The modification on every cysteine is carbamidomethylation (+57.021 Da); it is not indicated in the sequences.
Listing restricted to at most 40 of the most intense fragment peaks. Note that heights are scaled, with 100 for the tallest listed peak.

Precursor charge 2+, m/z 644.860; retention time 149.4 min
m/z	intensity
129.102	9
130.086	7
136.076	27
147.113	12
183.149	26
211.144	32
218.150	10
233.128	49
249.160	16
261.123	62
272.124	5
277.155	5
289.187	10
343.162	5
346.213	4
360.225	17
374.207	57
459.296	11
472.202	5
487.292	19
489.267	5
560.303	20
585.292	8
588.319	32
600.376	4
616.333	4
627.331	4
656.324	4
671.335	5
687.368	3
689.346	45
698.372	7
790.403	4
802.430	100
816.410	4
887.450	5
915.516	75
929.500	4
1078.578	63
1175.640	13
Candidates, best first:
* LPYILEAEAAAK (prob. 0.99)
Modifications: none
Elemental formula: C60H97N13O18
Calculated monoisotopic mass: 1287.7075 Da
Matched intensity: 95%
Cleavages seen: 11 of 11
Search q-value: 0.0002
Source protein: Cytochrome b-c1 complex subunit 7, mitochondrial (QCR7, P00128)
Residues: 104-115
Organism: Saccharomyces cerevisiae
Observed mass: 1287.705 Da
Termini: one end was not made by the enzyme
Order taken from the database: none
What each peak is:
y1-H2O	129.102
y1-NH3	130.086
Imm-Y	136.076
y1	147.113
a2	183.149
b2	211.144
y2	218.150
int PY-CO	233.128
int YI-CO	249.160
int PY	261.123
int AEA	272.124
int YI	277.155
y3	289.187
int AEAA	343.162
a3	346.213
y4	360.225
b3	374.207
a4	459.296
b4	487.292
y5	489.267
y6	560.303
y11²⁺	588.319
b5	600.376
int PYILE	616.333
y7-H2O	671.335
int PYILEA	687.368
y7	689.346
y8	802.430
y9	915.516
b8	929.500
y10	1078.578
y11	1175.640

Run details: Sample origin: Saccharomyces cerevisiae. The sample: material: mitochondria. The proteins had been digested by trypsin. Measurements were performed with Orbitrap Exploris 480 as the instrument.